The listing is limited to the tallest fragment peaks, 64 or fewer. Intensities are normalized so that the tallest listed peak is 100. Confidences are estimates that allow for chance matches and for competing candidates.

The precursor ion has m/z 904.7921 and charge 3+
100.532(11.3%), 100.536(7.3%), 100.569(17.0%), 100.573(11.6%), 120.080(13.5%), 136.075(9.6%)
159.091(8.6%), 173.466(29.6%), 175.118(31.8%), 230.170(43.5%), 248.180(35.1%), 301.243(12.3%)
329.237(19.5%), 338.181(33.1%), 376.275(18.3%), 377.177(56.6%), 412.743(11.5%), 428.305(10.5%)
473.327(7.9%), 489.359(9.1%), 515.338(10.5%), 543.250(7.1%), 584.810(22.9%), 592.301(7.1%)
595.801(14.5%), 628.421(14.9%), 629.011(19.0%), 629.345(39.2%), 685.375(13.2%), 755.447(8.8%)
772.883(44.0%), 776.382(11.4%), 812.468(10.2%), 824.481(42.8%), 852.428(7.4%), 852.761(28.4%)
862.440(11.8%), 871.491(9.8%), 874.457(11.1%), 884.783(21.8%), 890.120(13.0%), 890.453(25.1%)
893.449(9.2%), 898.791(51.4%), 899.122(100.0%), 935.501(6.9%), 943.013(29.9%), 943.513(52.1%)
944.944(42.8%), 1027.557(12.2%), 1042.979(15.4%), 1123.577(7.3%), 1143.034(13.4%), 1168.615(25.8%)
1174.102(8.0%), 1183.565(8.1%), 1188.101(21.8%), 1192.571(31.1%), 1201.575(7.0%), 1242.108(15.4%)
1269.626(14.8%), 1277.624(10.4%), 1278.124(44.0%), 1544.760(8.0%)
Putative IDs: {"[+229.1629]-VVSLPC[+57.0215]FEVFDTQDK[+229.1629]EYR + a sodium ion in place of a proton (+21.982 Da) (site open)": 0.90}
Source protein: Transketolase (CTHT_0066780, G0SGL7); Observed mass: 2711.354 Da
Labelled peaks: {"p-NH3+++": 899.122, "p-H2O+++": 898.791, "whole tag": 230.170, "y4": 824.481, "y2": 338.181, "y1": 175.118, "y17++": 1192.571, "y7": 1168.615, "y7++": 584.810, "b16++": 1188.101, "b1": 329.237, "y14++": 1042.979, "b4": 628.421, "b17++": 1269.626, "imm(F)": 120.080, "y16++": 1143.034, "a1": 301.243, "y4++": 412.743, "b3": 515.338, "b2": 428.305, "imm(Y)": 136.075, "y17-H2O++": 1183.565, "b11": 1544.760, "b15++": 1123.577}

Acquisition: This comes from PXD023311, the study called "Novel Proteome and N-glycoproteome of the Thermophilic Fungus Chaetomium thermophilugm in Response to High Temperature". Sample from Thermochaetoides thermophila. Recorded for this sample: strain: CGMCC 3.17990; material: mycelium; medium: CCM medium; time: 3 days growth; temperature: 30, 50 and 55 °C mixed in one TMT set; fraction: 5. Enzymatic digestion was performed using trypsin. Acquired on Q Exactive Plus with HCD.